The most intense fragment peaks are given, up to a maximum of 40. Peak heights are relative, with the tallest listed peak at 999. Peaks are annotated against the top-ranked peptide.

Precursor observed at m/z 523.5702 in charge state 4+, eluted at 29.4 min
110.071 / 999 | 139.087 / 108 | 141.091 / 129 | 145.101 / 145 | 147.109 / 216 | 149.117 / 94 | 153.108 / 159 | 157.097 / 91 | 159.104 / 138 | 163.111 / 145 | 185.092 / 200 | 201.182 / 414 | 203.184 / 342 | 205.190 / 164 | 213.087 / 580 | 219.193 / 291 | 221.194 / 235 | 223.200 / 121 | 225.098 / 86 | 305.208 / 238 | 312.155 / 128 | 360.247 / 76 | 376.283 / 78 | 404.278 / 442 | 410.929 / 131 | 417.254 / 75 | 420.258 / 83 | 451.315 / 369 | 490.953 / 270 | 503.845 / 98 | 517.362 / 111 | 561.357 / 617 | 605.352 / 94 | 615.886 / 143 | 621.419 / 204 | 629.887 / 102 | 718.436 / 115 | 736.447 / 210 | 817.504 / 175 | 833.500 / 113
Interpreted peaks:
m/z 451.315: y1 +K[iTRAQ8plex]
m/z 621.419: y3 +VA
m/z 736.447: y4 +D
m/z 833.500: y5 +P
m/z 417.254: y5 2+
m/z 404.278: b1 +[iTRAQ8plex]-V
m/z 517.362: b2 +L
m/z 503.845: b4 2+ +GK[iTRAQ8plex]
m/z 561.357: b5 2+ +D
m/z 629.887: b6 2+ +H
m/z 420.258: b6 3+
m/z 490.953: b8 3+ +PD
m/z 718.436: y4-H2O
m/z 376.283: a1
m/z 185.092: int. PD-CO
m/z 213.087: int. PD
m/z 312.155: int. PDV
m/z 605.352: int. GK[iTRAQ8plex]D
m/z 110.071: imm H
m/z 305.208: whole tag
Top candidate: [iTRAQ8plex]-VLGK[iTRAQ8plex]DHPDVAK[iTRAQ8plex] [confident]
Monoisotopic mass: 2090.2616 Da; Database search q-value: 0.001; Neutral mass: 2090.252 Da

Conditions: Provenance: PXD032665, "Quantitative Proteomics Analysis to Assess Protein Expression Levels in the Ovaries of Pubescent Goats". The sample is from Capra hircus. Recorded for this sample: strain: Anhui white goat; material: ovary; itraq mix: prepubertal and pubertal ovaries. Digestion enzyme: trypsin. Run on Q Exactive HF.